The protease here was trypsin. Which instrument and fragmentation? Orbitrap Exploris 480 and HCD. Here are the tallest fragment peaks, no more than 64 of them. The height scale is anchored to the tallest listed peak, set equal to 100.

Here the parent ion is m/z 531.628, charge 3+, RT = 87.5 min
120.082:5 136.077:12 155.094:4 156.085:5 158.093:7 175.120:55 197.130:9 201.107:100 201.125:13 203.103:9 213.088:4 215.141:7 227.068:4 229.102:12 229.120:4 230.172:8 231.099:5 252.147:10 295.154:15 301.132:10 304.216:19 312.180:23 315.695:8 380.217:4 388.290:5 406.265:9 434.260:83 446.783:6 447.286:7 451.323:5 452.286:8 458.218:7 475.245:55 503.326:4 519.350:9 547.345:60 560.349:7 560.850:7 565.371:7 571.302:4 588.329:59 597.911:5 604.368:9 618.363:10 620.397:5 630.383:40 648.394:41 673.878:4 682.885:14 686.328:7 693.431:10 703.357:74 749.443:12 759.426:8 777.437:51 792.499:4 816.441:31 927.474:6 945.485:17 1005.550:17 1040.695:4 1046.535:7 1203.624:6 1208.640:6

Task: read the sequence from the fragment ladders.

The precursor's neutral mass is 1591.862 Da, given m/z 531.628 and charge 3+.

We read the y series from the C-terminus, starting from water plus a proton (19.018):
y1 175.120: +156.102 = R
y2 312.180: +137.060 = H
y3 475.245: +163.065 = Y
y4 588.329: +113.084 = L/I
y5 703.357: +115.028 = D
y6 816.441: +113.084 = L/I
y7 945.485: +129.044 = E
y8 1046.535: +101.050 = T
The whole peptide (MH+) lies 546.33 above the last y ion, matching a gap that could be E + L/I, after taking off the terminal +304.21

In the b series, reading runs from the N-terminus and begins at a proton (1.007):
b1 434.260: +433.253 = E with the terminal +304.21
b2 547.345: +113.085 = L/I
b3 648.394: +101.049 = T
b4 777.437: +129.043 = E
b6 1005.550: +228.113 = a gap that could be D + L/I, or E + V, or M + P

Peptide: [TMTpro]-ELTELDIYHR | calculated mass: 1591.853 Da. These steps cannot tell L from I.

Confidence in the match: 99%
Identified fragments: 175.120 y1; 312.180 y2; 475.245 y3; 588.329 y4; 703.357 y5; 816.441 y6; 945.485 y7; 1046.535 y8; 434.260 b1; 547.345 b2; 648.394 b3; 777.437 b4; 1005.550 b6; 158.093 y1-17; 295.154 y2-17; 458.218 y3-17; 571.302 y4-17; 686.328 y5-17; 927.474 y7-18; 630.383 b3-18; 759.426 b4-18; 406.265 a1; 519.350 a2; 620.397 a3; 749.443 a4; 197.130 internal LT-18; 201.125 internal LD-28; 203.103 internal TE-28; 213.088 internal TE-18; 215.141 internal LT; 229.120 internal LD; 231.099 internal TE; 301.132 internal YH; 136.077 Imm-Y